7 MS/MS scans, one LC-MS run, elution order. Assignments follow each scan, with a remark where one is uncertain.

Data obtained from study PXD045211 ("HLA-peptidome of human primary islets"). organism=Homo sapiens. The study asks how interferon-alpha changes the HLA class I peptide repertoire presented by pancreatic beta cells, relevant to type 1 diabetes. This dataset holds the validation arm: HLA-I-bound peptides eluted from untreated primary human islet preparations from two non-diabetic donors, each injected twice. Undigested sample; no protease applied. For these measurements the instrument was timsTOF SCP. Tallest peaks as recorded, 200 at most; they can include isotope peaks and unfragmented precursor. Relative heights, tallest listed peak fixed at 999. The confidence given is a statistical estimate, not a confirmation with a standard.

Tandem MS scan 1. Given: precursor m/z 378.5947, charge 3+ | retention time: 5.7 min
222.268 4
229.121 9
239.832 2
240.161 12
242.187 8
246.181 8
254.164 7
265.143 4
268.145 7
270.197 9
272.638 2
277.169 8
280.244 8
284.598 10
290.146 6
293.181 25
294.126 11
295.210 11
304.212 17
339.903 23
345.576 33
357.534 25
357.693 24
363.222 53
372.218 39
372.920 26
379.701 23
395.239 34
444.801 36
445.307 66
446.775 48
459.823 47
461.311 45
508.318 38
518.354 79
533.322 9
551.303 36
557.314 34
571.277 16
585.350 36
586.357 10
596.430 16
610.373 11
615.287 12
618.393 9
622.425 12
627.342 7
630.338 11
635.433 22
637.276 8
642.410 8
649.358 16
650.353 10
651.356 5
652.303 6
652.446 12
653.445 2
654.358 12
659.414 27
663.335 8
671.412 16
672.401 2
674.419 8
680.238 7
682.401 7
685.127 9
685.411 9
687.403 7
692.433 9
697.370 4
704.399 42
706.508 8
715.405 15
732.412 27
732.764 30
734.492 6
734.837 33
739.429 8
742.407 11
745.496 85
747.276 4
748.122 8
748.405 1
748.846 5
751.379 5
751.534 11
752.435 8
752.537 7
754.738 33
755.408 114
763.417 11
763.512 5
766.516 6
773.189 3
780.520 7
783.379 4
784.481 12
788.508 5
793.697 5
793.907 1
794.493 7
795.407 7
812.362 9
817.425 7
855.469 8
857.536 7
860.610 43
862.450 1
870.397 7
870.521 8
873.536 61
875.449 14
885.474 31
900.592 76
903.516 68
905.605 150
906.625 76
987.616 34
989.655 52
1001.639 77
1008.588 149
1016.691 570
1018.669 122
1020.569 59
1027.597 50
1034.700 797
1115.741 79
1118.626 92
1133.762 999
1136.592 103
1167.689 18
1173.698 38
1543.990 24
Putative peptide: VLIRRIHKV [0.90]
Elemental formula: C52H96N18O10 | Measured neutral mass: 1132.762 Da | Order not shown by the fragments: I3-I6
Interpreted peaks:
p	1133.76
y8	1034.70
b8	1016.69
y7++	461.31
b7++	444.80
y8+++	345.58
p-NH3+++	372.92
b6	751.53
y2	246.18
b6 iso1	752.54

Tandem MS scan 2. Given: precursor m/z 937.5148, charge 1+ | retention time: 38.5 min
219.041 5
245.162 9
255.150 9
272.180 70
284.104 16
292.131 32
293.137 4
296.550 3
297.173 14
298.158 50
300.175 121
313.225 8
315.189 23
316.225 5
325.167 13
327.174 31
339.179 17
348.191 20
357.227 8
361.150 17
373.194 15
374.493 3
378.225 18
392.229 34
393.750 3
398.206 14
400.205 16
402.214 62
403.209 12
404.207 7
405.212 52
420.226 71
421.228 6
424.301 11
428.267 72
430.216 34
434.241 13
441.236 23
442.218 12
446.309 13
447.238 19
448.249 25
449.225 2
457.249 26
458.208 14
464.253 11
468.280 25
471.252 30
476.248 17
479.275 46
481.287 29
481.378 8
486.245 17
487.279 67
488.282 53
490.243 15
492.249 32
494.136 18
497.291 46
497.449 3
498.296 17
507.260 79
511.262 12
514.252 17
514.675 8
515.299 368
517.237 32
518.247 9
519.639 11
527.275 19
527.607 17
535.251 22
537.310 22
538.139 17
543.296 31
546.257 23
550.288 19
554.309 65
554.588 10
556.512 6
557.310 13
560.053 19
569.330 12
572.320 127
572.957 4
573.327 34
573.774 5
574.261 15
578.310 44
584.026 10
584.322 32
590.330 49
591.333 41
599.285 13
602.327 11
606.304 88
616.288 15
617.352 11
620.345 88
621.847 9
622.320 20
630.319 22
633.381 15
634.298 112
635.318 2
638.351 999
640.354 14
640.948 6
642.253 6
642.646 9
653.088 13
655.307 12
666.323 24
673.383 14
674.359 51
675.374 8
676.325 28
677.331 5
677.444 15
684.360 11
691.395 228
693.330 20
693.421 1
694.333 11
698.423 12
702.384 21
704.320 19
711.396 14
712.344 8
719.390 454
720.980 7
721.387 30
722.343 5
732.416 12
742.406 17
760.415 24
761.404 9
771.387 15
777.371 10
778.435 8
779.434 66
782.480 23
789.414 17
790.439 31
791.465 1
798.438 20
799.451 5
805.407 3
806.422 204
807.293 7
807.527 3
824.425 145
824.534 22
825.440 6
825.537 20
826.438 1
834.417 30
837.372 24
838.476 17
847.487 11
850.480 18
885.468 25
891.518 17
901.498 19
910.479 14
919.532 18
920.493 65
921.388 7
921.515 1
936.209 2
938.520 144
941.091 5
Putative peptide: LWKSGFSL [0.95]
Elemental formula: C46H68N10O11 | Measured neutral mass: 936.508 Da | Order not shown by the fragments: none
Interpreted peaks:
y6	638.35
b6	719.39
b4	515.30
a6	691.40
b7	806.42
y7	824.43
b5	572.32
b2	300.18
y6-H2O	620.35
b3	428.27
int. KSGF	420.23
a2	272.18
b5-H2O	554.31
p-NH3	920.49
int. WKS	402.21
y4-H2O	405.21
b4-H2O	497.29
b5 iso1	573.33
y5-H2O	492.25
int. SGF	292.13
y3-H2O	348.19
b4-H2O iso1	498.30
a7	778.44
y7 iso1	825.44
int. KSGF iso1	421.23
int. SGF iso1	293.14
y7 iso2	826.44

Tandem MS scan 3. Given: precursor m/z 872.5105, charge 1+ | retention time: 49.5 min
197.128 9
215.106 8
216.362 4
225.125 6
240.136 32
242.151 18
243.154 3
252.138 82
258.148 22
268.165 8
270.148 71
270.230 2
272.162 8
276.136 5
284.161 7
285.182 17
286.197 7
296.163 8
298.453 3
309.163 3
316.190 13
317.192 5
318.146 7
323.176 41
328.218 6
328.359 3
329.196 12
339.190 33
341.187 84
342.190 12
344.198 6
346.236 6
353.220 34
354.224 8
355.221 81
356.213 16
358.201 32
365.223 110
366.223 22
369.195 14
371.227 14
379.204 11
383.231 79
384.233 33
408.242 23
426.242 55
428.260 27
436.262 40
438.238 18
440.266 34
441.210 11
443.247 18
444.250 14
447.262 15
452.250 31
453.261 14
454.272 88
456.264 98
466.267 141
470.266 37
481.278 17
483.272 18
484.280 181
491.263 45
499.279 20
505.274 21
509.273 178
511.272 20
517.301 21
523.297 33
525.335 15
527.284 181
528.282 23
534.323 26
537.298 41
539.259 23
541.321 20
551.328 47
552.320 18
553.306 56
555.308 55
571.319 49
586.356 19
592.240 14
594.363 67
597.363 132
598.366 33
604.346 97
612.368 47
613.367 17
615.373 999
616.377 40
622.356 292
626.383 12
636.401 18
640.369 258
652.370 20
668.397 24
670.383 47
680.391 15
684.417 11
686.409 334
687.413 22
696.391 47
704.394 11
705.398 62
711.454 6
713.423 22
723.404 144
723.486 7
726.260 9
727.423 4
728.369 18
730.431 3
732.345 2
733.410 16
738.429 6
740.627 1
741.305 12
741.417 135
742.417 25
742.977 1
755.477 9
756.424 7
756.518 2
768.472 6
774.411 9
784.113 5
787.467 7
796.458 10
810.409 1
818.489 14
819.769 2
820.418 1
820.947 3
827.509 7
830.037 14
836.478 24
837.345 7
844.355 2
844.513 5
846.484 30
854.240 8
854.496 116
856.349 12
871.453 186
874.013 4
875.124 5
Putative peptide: SVAPATLTI [0.95]
Elemental formula: C39H69N9O13 | Measured neutral mass: 871.503 Da | Order not shown by the fragments: S1-V2, P4-T6
Interpreted peaks:
y6	615.37
y7	686.41
b7-H2O	622.36
b7	640.37
b6	527.28
int. PATLT	484.28
b6-H2O	509.27
b8-H2O	723.40
b8	741.42
y6-H2O	597.36
p-H2O	854.50
int. APAT	341.19
int. PAT-H2O	252.14
int. PATL	383.23
int. PAT	270.15
a7	612.37
y6 iso1	616.38
y6-H2O iso1	598.37
int. PATL iso1	384.23
int. APA	240.14
b8 iso1	742.42
y7-H2O	668.40
b6 iso1	528.28
y7 iso1	687.41
a8	713.42
b3	258.15
a7 iso1	613.37
int. TLT	316.19
int. APAT iso1	342.19
int. VAP	268.17
y3	346.24
int. TLT iso1	317.19

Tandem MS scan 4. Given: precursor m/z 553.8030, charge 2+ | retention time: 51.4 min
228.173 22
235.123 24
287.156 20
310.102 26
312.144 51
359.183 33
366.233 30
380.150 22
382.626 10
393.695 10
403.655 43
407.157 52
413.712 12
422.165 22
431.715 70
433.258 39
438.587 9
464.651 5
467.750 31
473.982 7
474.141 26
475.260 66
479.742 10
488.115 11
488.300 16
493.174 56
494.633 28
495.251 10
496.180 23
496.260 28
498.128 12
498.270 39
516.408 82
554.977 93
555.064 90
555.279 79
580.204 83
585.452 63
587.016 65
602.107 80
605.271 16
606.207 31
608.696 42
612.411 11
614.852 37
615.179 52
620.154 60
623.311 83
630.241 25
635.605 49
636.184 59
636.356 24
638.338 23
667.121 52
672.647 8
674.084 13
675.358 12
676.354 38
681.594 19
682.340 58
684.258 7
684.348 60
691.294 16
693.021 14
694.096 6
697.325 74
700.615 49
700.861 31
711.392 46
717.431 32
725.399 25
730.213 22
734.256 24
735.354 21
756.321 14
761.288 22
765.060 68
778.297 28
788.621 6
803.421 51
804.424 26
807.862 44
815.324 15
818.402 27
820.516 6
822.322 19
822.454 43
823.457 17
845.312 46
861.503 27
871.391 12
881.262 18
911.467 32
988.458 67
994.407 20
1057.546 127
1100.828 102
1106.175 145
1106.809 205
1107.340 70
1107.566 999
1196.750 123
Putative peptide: none found
Measured neutral mass: 1105.591 Da

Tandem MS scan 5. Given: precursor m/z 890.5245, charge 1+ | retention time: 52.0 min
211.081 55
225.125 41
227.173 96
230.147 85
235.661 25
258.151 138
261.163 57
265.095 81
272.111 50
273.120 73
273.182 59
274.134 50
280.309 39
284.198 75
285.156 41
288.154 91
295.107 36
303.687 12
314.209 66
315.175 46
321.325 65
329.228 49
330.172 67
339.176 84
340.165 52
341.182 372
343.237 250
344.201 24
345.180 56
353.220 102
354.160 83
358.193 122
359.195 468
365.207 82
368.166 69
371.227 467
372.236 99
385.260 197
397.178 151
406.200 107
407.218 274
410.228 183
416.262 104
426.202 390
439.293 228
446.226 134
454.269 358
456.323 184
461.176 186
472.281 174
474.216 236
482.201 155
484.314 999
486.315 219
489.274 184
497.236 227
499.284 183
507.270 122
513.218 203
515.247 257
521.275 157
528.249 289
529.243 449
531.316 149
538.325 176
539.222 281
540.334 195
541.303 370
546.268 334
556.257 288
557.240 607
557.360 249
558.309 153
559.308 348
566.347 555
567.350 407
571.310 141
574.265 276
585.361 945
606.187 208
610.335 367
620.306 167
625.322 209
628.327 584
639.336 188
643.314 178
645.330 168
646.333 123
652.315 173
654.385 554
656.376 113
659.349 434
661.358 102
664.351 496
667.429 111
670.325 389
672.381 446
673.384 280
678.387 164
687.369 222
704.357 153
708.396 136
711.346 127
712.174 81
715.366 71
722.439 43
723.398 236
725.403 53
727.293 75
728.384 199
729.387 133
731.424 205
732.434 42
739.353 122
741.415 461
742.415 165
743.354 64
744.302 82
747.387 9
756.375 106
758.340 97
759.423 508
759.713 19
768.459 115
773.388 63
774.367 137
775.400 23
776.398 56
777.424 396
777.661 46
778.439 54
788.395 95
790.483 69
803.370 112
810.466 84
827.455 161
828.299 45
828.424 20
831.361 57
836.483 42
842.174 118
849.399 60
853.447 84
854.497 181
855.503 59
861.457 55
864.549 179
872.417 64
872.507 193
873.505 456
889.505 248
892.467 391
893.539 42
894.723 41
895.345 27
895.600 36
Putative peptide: ILSGITSSL [0.70]; or LEKLTSLS [0.15]; or LKELTSTV [0.10]
Measured neutral mass: 889.517 Da
Interpreted peaks (first sequence):
b5	484.31
b6	585.36
b7-H2O	654.39
b8	759.42
y7	664.35
int. SGIT	359.20
b4	371.23
b8-H2O	741.42
p-NH3	873.51
b7	672.38
y8	777.42
y6-H2O	559.31
b7 iso1	673.38
y4	407.22
a4	343.24
a6	557.36
a8	731.42
p-H2O	872.51
a5	456.32
b8-H2O iso1	742.42
b4-H2O	353.22
b4 iso1	372.24
b2	227.17
y3-H2O	288.15
b3	314.21
y8 iso1	778.44
a8 iso1	732.43

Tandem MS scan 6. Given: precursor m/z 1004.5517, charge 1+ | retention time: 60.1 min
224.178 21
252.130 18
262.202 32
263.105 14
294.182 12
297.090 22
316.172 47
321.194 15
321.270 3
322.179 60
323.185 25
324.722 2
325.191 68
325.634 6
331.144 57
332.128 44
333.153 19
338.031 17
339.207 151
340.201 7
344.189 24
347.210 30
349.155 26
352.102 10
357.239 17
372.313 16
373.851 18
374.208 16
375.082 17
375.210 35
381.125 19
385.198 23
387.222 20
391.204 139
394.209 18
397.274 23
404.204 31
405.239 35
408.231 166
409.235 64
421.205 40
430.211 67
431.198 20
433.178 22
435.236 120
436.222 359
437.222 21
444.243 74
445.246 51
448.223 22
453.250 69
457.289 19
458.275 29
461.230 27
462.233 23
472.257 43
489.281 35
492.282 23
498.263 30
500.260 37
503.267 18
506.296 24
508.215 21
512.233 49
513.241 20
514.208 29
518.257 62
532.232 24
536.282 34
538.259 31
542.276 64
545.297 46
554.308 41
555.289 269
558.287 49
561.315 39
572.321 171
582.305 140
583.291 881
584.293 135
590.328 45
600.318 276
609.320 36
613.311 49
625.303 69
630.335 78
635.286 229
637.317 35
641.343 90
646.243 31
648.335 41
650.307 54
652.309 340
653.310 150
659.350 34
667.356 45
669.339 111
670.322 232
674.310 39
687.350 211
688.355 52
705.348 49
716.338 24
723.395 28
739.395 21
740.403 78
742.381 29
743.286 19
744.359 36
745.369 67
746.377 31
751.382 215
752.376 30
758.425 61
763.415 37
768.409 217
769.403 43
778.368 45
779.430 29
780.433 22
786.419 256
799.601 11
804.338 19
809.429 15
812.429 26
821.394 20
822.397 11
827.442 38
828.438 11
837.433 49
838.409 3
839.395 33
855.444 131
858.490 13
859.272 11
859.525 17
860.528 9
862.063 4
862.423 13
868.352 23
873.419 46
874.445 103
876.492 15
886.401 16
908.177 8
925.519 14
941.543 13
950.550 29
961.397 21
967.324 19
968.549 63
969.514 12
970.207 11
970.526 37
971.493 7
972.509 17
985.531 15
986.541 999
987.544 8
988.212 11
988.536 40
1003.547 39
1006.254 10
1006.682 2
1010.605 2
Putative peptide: QPINFSVSL [0.98]
Elemental formula: C46H73N11O14 | Measured neutral mass: 1003.544 Da | Order not shown by the fragments: S8-L9
Interpreted peaks:
p-H2O	986.54
b5-NH3	583.29
b4-NH3	436.22
b5	600.32
b7	786.42
b6-NH3	670.32
b7-H2O	768.41
b6	687.35
a5	572.32
b3	339.21
b5-H2O	582.31
b5-NH3 iso1	584.29
b8-H2O	855.44
b4-H2O	435.24
b6-H2O	669.34
b4	453.25
int. PIN	325.19
a7	758.43
int. NFS-H2O	331.14
b6 iso1	688.36
b7-NH3	769.40
int. PINF	472.26
y6-H2O	648.34
int. FSVS	421.21
int. INF	375.21
y4	405.24
a6	659.35
y7	779.43
int. NFS	349.16
int. INFS	462.23
int. NFSV	448.22
y7 iso1	780.43
b4-NH3 iso1	437.22
y4-H2O	387.22
y8	876.49
y8-H2O	858.49
p-H2O iso1	987.54

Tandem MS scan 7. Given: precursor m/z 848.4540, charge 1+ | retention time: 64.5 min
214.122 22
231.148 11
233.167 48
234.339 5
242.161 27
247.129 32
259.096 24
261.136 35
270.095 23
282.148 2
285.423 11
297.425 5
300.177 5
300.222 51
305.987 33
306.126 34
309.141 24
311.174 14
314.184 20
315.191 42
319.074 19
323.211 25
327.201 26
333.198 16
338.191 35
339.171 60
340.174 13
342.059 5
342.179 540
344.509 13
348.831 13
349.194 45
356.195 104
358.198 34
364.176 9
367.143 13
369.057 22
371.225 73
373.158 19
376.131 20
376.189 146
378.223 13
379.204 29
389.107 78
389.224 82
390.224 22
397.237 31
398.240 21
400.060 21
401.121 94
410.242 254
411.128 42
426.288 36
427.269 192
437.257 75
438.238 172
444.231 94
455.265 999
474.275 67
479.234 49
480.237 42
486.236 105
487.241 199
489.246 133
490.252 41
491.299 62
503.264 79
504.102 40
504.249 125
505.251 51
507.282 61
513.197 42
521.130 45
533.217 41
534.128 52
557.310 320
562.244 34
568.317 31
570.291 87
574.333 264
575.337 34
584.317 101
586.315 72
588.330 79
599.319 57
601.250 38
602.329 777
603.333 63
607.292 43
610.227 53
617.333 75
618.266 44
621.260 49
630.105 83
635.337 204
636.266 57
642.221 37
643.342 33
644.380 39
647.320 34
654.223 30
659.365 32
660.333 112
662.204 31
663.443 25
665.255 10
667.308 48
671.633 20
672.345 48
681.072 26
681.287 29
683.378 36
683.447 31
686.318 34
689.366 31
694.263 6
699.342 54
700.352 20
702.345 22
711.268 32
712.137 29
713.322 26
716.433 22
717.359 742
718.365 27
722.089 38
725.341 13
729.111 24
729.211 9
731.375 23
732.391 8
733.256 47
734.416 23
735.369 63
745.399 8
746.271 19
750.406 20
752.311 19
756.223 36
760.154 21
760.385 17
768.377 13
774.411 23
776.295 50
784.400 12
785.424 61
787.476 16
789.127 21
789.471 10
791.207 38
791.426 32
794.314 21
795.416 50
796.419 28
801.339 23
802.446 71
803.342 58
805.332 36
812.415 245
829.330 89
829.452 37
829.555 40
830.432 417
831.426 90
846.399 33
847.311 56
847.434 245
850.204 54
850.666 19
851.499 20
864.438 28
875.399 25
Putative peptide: GGVQLFDI [0.95]
Elemental formula: C39H61N9O12 | Measured neutral mass: 847.447 Da | Order not shown by the fragments: none
Interpreted peaks:
b5	455.27
b6	602.33
b7	717.36
b4	342.18
p-H2O	830.43
a6	574.33
y5	635.34
a5	427.27
b5-NH3	438.24
y3-H2O	376.19
int. QLFD	504.25
b6-H2O	584.32
p-H2O iso1	831.43
int. QLF	389.22
b5-H2O	437.26
y5-H2O	617.33
b6 iso1	603.33
y4	507.28
b7-H2O	699.34
int. QLFD iso1	505.25
a6 iso1	575.34
y2	247.13
y7	791.43
a7	689.37
b7 iso1	718.37
y6	734.42
y7-NH3	774.41
int. QLF iso1	390.22
b3	214.12
int. GVQL	398.24
a4	314.18
b7-H2O iso1	700.35